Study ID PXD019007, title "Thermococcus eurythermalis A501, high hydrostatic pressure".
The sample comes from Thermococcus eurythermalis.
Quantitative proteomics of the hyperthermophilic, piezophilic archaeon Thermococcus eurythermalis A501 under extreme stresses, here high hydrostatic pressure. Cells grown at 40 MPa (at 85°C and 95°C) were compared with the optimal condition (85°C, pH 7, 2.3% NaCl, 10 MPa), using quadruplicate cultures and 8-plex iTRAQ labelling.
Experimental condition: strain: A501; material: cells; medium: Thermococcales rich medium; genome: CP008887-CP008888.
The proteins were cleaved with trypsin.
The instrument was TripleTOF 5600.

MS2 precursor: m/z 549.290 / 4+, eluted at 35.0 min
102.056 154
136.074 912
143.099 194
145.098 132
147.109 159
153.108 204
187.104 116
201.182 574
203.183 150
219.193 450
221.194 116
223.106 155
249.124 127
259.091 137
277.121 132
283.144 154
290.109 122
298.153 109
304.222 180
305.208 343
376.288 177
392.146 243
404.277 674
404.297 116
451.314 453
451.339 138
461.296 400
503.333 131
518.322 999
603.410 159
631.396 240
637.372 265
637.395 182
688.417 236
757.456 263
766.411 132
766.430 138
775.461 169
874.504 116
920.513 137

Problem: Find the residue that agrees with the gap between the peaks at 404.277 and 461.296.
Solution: Gap 57.019: glycine (G), residue mass 57.021.

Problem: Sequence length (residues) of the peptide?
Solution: Length: 15 residues.

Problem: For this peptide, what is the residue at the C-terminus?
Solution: Lysine, i.e. K.

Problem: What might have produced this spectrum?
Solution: (+304.21)-VGGIGSYFEDVEGEK(+304.21)
Probability correct: 99%

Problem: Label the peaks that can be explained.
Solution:
- 136.074: immonium Y
- 305.208: whole tag
- 376.288: a1
- 404.277: b1
- 451.314: y1
- 461.296: b2
- 518.322: b3
- 603.410: a4
- 631.396: b4
- 637.372: y3
- 688.417: b5
- 757.456: b6-H2O
- 766.430: y4
- 775.461: b6
- 920.513: b7-H2O

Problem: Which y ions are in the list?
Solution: y1, y3 and y4.

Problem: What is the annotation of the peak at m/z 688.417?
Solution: The ion at m/z 688.417 is b5, corresponding to the first 5 residues (VGGIG), charge 1+.

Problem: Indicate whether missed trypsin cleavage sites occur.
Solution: Zero.

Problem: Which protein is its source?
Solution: Transcriptional regulator (TEU_03505, A0A097QSM3), residues 322 to 336.